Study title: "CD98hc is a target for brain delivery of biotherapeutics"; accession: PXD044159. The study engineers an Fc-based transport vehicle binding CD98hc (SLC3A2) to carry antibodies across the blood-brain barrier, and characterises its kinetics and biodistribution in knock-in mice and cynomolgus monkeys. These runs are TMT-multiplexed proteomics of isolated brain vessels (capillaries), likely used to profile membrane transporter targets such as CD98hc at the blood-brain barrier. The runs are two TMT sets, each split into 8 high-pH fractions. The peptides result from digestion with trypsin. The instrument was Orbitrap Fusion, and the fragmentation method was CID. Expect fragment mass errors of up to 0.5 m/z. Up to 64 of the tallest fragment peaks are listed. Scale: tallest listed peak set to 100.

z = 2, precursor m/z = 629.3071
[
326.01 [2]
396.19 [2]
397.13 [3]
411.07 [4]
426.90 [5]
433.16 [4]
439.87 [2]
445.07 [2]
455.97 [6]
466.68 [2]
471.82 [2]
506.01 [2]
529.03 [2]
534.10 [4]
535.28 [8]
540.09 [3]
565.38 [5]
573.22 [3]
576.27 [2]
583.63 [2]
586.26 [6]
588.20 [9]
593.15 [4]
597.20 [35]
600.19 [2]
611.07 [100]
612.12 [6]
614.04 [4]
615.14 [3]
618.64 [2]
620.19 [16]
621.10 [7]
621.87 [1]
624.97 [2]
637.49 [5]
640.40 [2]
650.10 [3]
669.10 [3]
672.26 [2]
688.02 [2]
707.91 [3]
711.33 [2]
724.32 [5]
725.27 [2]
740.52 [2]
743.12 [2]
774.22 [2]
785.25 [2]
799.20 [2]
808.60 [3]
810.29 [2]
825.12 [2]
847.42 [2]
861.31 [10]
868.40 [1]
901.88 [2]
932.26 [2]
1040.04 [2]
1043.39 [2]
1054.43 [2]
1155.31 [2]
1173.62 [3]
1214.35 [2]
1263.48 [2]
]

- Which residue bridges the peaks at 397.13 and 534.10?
  gap=136.97; residue=histidine (H); residue mass=137.06

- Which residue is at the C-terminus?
  Lysine, i.e. K.

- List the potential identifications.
  MGHAHSGM[Oxidation]GK[TMT6plex], very strong

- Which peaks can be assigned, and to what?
  b4 397.13, y2 433.16, b5 534.10, y8 2+ 535.28, a6 593.15, y5 724.32, y5 13C 725.27, b8 825.12, y6 861.31